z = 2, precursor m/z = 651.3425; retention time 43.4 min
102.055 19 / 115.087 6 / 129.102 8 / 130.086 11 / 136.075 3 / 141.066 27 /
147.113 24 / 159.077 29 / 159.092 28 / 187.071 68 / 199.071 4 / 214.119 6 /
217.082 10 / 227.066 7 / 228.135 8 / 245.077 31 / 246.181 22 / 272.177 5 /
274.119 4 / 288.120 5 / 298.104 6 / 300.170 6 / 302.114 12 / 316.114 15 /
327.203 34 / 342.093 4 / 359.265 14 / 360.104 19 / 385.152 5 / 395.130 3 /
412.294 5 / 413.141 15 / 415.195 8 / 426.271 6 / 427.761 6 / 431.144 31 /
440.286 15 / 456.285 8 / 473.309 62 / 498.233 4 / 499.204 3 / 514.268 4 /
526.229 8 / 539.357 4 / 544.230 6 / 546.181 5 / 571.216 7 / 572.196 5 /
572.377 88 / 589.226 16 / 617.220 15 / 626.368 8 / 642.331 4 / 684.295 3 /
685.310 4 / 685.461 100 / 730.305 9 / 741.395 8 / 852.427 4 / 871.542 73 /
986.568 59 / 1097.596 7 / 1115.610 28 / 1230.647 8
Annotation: 147.113: y1 +K, 246.181: y2 +V, 359.265: y3 +L, 473.309: y4 +N, 572.377: y5 +V, 685.461: y6 +L, 871.542: y7 +W, 986.568: y8 +D, 1115.610: y9 +E, 1230.647: y10 +D, 187.071: b2 +AD, 316.114: b3 +E, 431.144: b4 +D, 617.220: b5 +W, 730.305: b6 +L, 129.102: y1-H2O, 130.086: y1-NH3, 456.285: y4-NH3, 427.761: y7-NH3++, 1097.596: y9-H2O, 298.104: b3-H2O, 159.077: a2, 288.120: a3, 589.226: a5, 642.331: p-H2O++, 214.119: internal VN, 217.082: internal DE-CO, 227.066: internal DE-H2O, 228.135: internal NL, 245.077: internal DE, 272.177: internal WL-CO, 274.119: internal DW-CO, 300.170: internal WL, 302.114: internal DW, 327.203: internal LVN, 342.093: internal DED-H2O, 360.104: internal DED, 415.195: internal DWL, 426.271: internal VNLV, 440.286: internal LVNL, 514.268: internal DWLV, 546.181: internal DEDW, 102.055: immonium E, 159.092: immonium W
Putative peptide: ADEDWLVNLVK
Probability: 99%
Molecular formula: C59H92N14O19
Calculated mass: 1300.6663 Da
Share of listed intensity explained: 88%
Backbone bonds with an ion: 10 of 10
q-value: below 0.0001
Protein: Nitroreductase (Celly_2843, F0RBL0)
Protein positions: 187-197
Species: Cellulophaga lytica
Measured neutral mass: 1300.670 Da
Residues whose order the peaks leave open: none

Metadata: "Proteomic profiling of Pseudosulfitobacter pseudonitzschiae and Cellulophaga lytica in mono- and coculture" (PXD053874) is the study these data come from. The study's record names Cellulophaga lytica and Pseudosulfitobacter pseudonitzschiae. Recorded for this sample: material: cells from agar colonies; medium: RMAR agar (1.2% agar). Proteins were cut into peptides with trypsin. Acquired on Orbitrap Exploris 480 with HCD.